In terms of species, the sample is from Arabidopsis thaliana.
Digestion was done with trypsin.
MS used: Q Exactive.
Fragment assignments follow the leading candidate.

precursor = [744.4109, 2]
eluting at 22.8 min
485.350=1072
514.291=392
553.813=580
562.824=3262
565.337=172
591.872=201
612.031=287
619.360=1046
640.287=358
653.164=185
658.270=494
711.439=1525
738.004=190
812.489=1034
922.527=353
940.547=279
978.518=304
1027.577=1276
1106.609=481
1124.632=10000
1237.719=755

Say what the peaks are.
y4 = 485.350; y6 = 711.439; y7 = 812.489; y8 = 940.547; y9 = 1027.577; y9 2+ = 514.291; y10 = 1124.632; y10 2+ = 562.824; y11 = 1237.719; y11 2+ = 619.360; y8-H2O = 922.527; y10-H2O = 1106.609; y10-H2O 2+ = 553.813; internal PEPLK = 565.337

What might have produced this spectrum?
SYLPSQTPEPLKK (confident)

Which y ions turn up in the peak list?
y4, y6, y7, y8, y9, y10 and y11.

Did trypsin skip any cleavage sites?
The missed-cleavage count is 1, with no cut after K12.